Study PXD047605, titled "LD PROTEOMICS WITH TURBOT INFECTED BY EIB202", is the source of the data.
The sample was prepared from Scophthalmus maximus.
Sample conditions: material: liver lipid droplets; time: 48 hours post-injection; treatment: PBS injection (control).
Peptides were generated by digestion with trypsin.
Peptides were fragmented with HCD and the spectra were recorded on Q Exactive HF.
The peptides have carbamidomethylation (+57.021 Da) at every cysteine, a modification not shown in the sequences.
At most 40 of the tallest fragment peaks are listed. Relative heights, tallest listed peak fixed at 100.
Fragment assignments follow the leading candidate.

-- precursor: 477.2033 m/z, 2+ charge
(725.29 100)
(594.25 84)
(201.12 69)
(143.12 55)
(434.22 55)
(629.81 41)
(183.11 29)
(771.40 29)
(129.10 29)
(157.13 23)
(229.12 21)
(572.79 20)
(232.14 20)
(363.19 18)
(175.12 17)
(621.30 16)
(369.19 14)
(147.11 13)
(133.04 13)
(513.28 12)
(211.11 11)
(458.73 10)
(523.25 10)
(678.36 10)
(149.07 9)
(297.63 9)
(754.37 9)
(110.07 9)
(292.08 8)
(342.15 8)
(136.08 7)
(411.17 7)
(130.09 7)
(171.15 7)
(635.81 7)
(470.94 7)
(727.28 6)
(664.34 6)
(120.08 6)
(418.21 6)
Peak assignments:
175.12 y1 +R
232.14 y2 +G
434.22 y4 +AM
594.25 y5 +C
297.63 y5++
725.29 y6 +M
229.12 b2 +EV
211.11 b2-H2O
342.15 b3-H2O
201.12 a2
292.08 internal-MC
133.04 imm(C(cam))
Interpretation: EVMCAMGR [firm, 99%]
Modifications: only the fixed ones
Formula: C36H64N12O12S3